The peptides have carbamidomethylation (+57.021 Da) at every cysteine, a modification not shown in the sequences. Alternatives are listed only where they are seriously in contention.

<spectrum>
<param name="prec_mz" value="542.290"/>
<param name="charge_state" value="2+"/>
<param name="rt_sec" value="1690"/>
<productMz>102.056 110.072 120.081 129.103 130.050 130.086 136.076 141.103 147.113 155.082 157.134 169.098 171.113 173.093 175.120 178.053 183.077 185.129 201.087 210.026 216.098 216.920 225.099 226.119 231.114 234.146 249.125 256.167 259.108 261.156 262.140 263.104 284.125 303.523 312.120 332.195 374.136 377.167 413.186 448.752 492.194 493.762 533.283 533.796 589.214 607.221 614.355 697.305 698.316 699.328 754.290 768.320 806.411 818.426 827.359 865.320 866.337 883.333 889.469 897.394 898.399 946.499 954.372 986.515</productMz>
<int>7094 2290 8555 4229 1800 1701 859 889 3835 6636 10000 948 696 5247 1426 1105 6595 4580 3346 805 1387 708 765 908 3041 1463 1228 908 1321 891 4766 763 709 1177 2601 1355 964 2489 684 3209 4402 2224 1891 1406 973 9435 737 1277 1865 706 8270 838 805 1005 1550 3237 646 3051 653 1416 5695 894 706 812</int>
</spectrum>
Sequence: PPATSPEGISK, probability 0.90
Formula: C47H78N12O17 | Calculated mass: 1082.5608 Da | Cleavages seen: 5 of 10 | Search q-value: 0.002 | Protein: Extracellular solute-binding protein (KB449_06045, A0ABT6TDU5) | Location: 506-516 | Neutral mass: 1082.565 Da | Peptide ends: one end was not made by the enzyme
Labelled peaks:
- E immonium, 102.056
- y1-H2O, 129.103
- y1-NH3, 130.086
- y1, 147.113
- y2, 234.146
- y10++, 493.762
- y8, 818.426
- y9, 889.469
- y10, 986.515

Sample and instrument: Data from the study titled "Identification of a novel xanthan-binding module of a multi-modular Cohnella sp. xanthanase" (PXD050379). Sample from Cohnella sp. The peptides come from proteins digested with trypsin. Acquisition details: instrument Q Exactive HF, fragmentation HCD.